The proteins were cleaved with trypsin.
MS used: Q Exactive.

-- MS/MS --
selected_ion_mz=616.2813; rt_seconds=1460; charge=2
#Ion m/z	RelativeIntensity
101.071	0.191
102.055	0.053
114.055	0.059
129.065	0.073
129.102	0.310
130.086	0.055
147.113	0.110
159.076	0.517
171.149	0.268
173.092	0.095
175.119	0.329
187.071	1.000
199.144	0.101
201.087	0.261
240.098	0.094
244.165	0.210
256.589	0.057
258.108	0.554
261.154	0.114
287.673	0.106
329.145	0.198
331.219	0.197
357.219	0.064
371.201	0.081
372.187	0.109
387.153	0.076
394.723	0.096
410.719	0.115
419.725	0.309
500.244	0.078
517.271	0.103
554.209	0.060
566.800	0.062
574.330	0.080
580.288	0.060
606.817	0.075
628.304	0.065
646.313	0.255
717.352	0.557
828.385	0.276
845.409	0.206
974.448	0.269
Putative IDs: {"DAAEQAEQQNK": "near certain"}
Modified residues: none
Elemental formula: C48H78N16O22
Calculated mass: 1230.5477 Da
Backbone bonds with an ion: 8 of 10
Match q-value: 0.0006
Neutral mass: 1230.548 Da
Annotated peaks: 101.071 is imm(Q) | 102.055 is imm(E) | 129.102 is y1-H2O | 130.086 is y1-NH3 | 147.113 is y1 | 159.076 is a2 | 173.092 is int(AE-CO) | 187.071 is b2 | 201.087 is int(AE) | 240.098 is b3-H2O | 258.108 is b3 | 261.154 is y2 | 329.145 is int(AEQ) | 371.201 is y3-H2O | 372.187 is y3-NH3 | 387.153 is b4 | 500.244 is y4-NH3 | 517.271 is y4 | 628.304 is y5-H2O | 646.313 is y5 | 717.352 is y6 | 828.385 is y7-NH3 | 845.409 is y7 | 974.448 is y8